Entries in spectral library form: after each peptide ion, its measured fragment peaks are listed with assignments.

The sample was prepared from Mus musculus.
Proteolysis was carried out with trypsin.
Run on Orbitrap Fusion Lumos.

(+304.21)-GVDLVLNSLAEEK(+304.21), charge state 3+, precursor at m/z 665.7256
120.080; 2
136.075; 6
173.128; 2 "internal SL-28"
183.112; 2 "internal SL-18"
183.149; 4
184.071; 3 "internal NS-18"
201.087; 2 "internal AE"
201.123; 2 "internal SL"
202.082; 5 "internal NS"
216.097; 2
228.134; 5 "internal LN"
230.170; 7
237.123; 2
245.113; 6
270.144; 3
280.129; 2
280.165; 3
297.155; 11 "internal LNS-18"
298.139; 2
305.214; 5 "whole tag"
314.134; 2
315.166; 8 "internal LNS"
318.145; 3
367.197; 4
388.287; 3
427.218; 6
451.319; 29 "y1"
461.304; 4 "b2"
508.341; 3
521.288; 7
538.315; 3
562.352; 4 "y2-18"
566.325; 4
576.331; 38 "b3"
580.362; 23 "y2"
611.303; 17
621.352; 3
649.347; 40
661.419; 3 "a4"
685.399; 2
689.415; 80 "b4"
691.394; 6 "y3-18"
709.404; 24 "y3"
713.393; 5
714.397; 6
724.387; 5
746.400; 5
760.488; 7 "a5"
762.430; 3 "y4-18"
780.441; 34 "y4"
788.483; 100 "b5"
813.465; 3
859.484; 4
893.525; 5 "y5"
896.501; 3
901.566; 26 "b6"
914.512; 3
946.515; 3
980.558; 2 "y6"
1015.609; 4 "b7"
1074.574; 2
1084.630; 21 "b8-18"
1094.599; 3 "y7"
1102.641; 11 "b8"
Confidence: very strong, 99%

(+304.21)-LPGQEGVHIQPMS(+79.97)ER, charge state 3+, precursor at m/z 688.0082
110.071; 56 "imm(H)"
136.062; 9
152.056; 19
175.119; 27 "y1"
223.155; 15 "internal HI-28"
230.170; 16
251.150; 10 "internal HI"
283.140; 13 "internal PGQ"
295.203; 7
304.161; 10 "y2"
305.214; 23 "whole tag"
361.023; 7
361.198; 14
388.251; 12
388.288; 10
390.304; 14 "a1"
412.182; 10 "internal PGQE"
418.298; 100 "b1"
451.320; 24
469.204; 9 "internal PGQEG"
504.223; 7 "y4-98"
540.277; 8
547.367; 7
548.373; 9
572.372; 12 "b3"
584.250; 13
601.276; 100 "y5-98"
614.362; 10
638.855; 7
638.909; 13
647.914; 9
700.431; 17 "b4"
705.330; 9
711.324; 20
712.309; 31
729.334; 57 "y6-98"
743.368; 9
818.416; 7
829.473; 20 "b5"
842.418; 75 "y7-98"
886.494; 69 "b6"
889.567; 9
946.473; 12
957.568; 17 "a7"
979.477; 84 "y8-98"
985.562; 67 "b7"
1075.516; 16
1094.627; 18 "a8"
1121.692; 10
1122.622; 63 "b8"
1135.566; 20 "y10-98"
1147.659; 8
1202.774; 7
1235.705; 9 "b9"
1248.710; 8
1252.734; 7
1264.611; 9 "y11-98"
1276.597; 10
1363.765; 18 "b10"
1529.717; 8
1546.741; 80 "y14-98"
1807.909; 8
1946.017; 7
1964.034; 58
Confidence: very strong, 99%

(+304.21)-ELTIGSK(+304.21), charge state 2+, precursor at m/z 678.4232
110.071; 9
115.086; 2
120.080; 4
136.061; 4
136.075; 3
152.056; 7
158.092; 2
167.081; 5
169.097; 2
173.149; 2
175.119; 9
181.588; 3
185.091; 2
195.076; 3
230.170; 25
232.177; 5
241.081; 2
248.193; 3
255.145; 4
272.171; 5
305.214; 21 "whole tag"
323.224; 7
359.204; 5
362.235; 4
376.251; 4
384.240; 3
388.288; 14
404.283; 4
406.262; 7 "a1"
418.148; 5
418.298; 2
434.257; 26 "b1"
448.221; 4
451.320; 37 "y1"
519.342; 3 "a2"
522.356; 6
535.305; 4
538.352; 8 "y2"
547.341; 12 "b2"
595.373; 24 "y3"
604.361; 3
630.378; 6 "b3-18"
646.382; 2
648.388; 21 "b3"
699.341; 4
708.457; 12 "y4"
733.477; 4 "a4"
743.462; 7 "b4-18"
761.472; 15 "b4"
796.358; 4
809.504; 12 "y5"
818.494; 6 "b5"
865.418; 2
866.417; 3
905.525; 5 "b6"
922.587; 8 "y6"
923.535; 3
1040.573; 6
1051.631; 3
1126.675; 6
1182.703; 7
1199.716; 100
1213.678; 4
1300.704; 5
Confidence: very strong, 99%

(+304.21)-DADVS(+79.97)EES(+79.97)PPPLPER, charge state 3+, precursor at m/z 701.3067
110.071; 3
136.062; 5
152.056; 13
167.081; 7
175.119; 20 "y1"
199.071; 4
230.170; 9
240.097; 4
241.082; 4
250.118; 14
264.134; 6
268.127; 3
270.144; 3
278.114; 3
305.214; 8 "whole tag"
312.049; 3
323.225; 4
376.251; 3
384.187; 5 "y3-17"
388.287; 6
401.214; 25 "y3"
418.298; 7
420.241; 13 "b1"
451.320; 14
489.335; 12
490.262; 4
491.278; 9 "b2"
514.298; 4 "y4"
520.343; 4
560.372; 11
561.331; 4
589.330; 6
606.305; 40 "b3"
611.351; 52 "y5"
629.985; 4
652.367; 7
661.367; 4
688.430; 8
691.378; 5 "y6-17"
704.357; 6
705.373; 8 "b4"
708.403; 100 "y6"
722.399; 5
774.394; 8 "b5-98"
805.456; 34 "y7"
817.473; 5
833.398; 6
857.432; 8
874.477; 4 "y8-98"
875.442; 38
903.436; 38 "b6-98"
985.510; 5
1003.519; 10 "y9-98"
1032.479; 4 "b7-98"
1083.490; 11 "y9-18"
1101.500; 31 "y9"
1134.537; 5
1148.608; 4
1152.548; 18
1170.559; 28
1171.520; 5
1198.553; 11
1245.694; 5
1401.820; 8
Confidence: very strong, 99%

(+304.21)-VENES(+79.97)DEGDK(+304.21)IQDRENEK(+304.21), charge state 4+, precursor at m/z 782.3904
175.119; 2
199.071; 2
230.170; 11
232.176; 3
241.081; 2
288.203; 2
305.214; 8 "whole tag"
310.103; 2
376.287; 2 "a1"
388.287; 5
404.282; 8 "b1"
434.256; 2
451.319; 9 "y1"
496.202; 3
522.356; 3
524.197; 3
533.325; 4 "b2"
548.372; 5
562.350; 2 "y2-18"
580.362; 2 "y2"
625.248; 2
647.366; 4 "b3"
663.383; 2
722.393; 3
823.441; 2 "y4"
845.432; 2 "b5-98"
866.095; 2
948.486; 2
956.998; 2
957.997; 2
960.458; 4 "b6-98"
979.547; 12 "y5"
1026.011; 2
1066.675; 3
1195.718; 2
1261.551; 4 "b9-98"
1335.726; 3 "y8"
1439.788; 4
1466.778; 4
1610.891; 7
1768.019; 10 "y9"
2069.108; 7 "y12"
2184.137; 2 "y13"
2596.252; 3
2624.280; 2
2643.274; 4
2681.268; 2
2684.276; 2
2691.269; 4
2697.293; 16
2701.296; 5
2708.290; 13
2714.310; 27
2718.318; 17
2733.323; 2
2798.394; 5
2854.415; 21
2871.435; 100
2889.446; 6
2891.450; 5
2898.419; 6
3010.541; 9
3027.557; 64
3045.569; 9
Confidence: very strong, 99%